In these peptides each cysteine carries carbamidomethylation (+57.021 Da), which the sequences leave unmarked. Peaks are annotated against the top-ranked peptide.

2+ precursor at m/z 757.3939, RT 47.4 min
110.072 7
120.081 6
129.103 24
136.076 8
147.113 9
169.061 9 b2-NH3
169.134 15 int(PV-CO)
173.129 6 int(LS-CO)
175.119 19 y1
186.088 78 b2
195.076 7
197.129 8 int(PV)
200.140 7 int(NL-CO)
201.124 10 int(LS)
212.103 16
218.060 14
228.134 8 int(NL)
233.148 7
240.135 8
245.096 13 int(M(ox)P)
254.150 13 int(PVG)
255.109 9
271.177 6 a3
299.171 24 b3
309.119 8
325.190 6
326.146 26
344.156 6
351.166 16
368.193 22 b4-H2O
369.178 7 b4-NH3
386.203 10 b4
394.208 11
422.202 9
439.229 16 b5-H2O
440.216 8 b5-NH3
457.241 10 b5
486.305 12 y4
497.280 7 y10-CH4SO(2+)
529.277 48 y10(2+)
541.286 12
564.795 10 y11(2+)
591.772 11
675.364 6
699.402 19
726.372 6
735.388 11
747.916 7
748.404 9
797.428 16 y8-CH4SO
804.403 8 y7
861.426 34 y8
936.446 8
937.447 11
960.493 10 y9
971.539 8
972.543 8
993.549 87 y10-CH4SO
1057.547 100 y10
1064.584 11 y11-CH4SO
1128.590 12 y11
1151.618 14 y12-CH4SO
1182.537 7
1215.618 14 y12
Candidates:
  ANLSAPVGGNM(ox)PTLR | confident, 99%
Calculated monoisotopic mass: 1512.7719 Da
Error: +0.9 ppm
Explained intensity: 68%
Source protein: C2 domain-containing protein (Esi_0145_0010, D8LF87)
Location: 357-371
Organism: Ectocarpus siliculosus

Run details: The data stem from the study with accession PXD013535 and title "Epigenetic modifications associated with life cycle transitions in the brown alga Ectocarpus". The sample derives from Ectocarpus siliculosus. The protease here was trypsin. Fragmentation by HCD; spectra measured on Q Exactive HF-X.